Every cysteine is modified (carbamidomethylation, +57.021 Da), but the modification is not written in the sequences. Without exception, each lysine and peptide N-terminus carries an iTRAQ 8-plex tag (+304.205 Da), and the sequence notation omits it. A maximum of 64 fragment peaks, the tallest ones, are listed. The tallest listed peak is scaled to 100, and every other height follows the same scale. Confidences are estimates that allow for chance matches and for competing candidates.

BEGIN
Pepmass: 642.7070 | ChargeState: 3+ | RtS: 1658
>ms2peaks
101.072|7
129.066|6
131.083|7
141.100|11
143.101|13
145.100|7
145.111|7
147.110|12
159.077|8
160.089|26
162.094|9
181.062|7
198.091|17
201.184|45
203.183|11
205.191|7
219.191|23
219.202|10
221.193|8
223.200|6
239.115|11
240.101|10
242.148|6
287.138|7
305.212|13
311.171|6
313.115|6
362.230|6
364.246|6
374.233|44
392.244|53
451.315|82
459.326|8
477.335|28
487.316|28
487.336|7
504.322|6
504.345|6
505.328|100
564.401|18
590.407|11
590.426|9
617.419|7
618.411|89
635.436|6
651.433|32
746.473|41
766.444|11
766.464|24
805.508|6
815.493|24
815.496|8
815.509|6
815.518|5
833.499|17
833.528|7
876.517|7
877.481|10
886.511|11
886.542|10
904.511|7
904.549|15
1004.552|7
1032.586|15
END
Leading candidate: SIIQSAQQDSIK, probability 99%
Molecular formula: C69[13C]14H144N22[15N]2O27 | Matched intensity: 61% | Backbone bonds with an ion: 11 of 11 | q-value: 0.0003 | From protein: Stalled ribosome sensor GCN1 (Gcn1, E9PVA8) | Location: 777-788 | Species: Mus musculus
Peaks accounted for: 101.072 = imm(Q); 131.083 = internal SA-28; 159.077 = internal SA; 242.148 = internal IQ; 305.212 = whole tag; 364.246 = a1; 392.244 = b1; 451.315 = y1; 477.335 = a2; 487.316 = b2-18; 505.328 = b2; 564.401 = y2; 590.426 = a3; 618.411 = b3; 651.433 = y3; 746.473 = b4; 766.464 = y4; 805.508 = a5; 815.493 = b5-18; 833.499 = b5; 876.517 = y5-18; 877.481 = y5-17; 886.542 = b6-18; 904.549 = b6; 1004.552 = y6-18; 1032.586 = b7

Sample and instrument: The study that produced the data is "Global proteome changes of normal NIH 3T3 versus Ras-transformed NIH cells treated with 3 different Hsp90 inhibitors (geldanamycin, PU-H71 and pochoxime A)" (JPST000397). The sample analysed here came from Mus musculus. Conditions of this sample: material: cultured fibroblast cells; time: 24 h treatment; medium: DMEM with 10% fetal bovine serum; mixed in run: normal NIH-3T3 and Ras-transformed NIH-3T3 cells treated with vehicle (DMSO), geldanamycin, PU-H71 or pochoxime A. Protease for the digest: trypsin. What were the spectra measured on? TripleTOF 5600.